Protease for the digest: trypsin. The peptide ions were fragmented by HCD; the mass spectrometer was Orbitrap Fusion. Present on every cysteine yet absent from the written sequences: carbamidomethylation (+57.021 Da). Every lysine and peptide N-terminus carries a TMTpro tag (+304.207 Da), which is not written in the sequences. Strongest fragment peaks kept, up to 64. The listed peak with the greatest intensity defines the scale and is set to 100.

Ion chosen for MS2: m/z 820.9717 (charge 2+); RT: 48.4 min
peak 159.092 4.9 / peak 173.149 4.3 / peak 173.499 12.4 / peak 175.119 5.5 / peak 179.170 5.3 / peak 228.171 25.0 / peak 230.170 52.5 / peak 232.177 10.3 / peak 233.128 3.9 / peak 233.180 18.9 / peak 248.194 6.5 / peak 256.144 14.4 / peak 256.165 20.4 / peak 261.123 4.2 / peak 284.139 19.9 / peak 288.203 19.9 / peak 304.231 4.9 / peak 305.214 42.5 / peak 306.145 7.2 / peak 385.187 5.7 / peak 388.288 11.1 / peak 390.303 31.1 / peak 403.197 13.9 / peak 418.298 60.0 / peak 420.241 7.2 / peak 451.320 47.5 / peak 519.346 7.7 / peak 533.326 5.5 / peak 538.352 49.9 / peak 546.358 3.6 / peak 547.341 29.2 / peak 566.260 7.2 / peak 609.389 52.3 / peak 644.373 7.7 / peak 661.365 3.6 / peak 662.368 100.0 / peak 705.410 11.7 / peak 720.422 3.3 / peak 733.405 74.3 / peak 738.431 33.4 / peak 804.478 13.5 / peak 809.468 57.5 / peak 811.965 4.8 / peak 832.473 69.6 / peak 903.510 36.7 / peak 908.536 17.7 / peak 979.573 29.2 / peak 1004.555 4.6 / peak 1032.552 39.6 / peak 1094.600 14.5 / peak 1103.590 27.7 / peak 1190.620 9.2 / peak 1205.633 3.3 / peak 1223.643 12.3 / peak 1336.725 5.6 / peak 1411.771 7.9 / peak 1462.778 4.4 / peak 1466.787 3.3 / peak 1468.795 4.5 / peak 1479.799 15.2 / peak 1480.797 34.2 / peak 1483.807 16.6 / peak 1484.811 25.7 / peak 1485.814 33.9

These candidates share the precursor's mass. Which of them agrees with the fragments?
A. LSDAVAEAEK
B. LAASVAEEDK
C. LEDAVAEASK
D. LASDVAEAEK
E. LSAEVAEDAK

Choice C (LEDAVAEASK).

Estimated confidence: 99%
Peak annotations: b3 = 662.368, b4 = 733.405, b5 = 832.473, b1 = 418.298, y5 = 809.468, y3 = 609.389, y2 = 538.352, y1 = 451.320, tag ion = 305.214, b7 = 1032.552, b6 = 903.510, y4 = 738.431, a1 = 390.303, b2 = 547.341, y7 = 979.573, b8 = 1103.590, y6 = 908.536, y8 = 1094.600, a5 = 804.478, y9 = 1223.643, a4 = 705.410, b9 = 1190.620, a2 = 519.346, precursor-18^2+ = 811.965, a7 = 1004.555, y4-18 = 720.422, y9-18 = 1205.633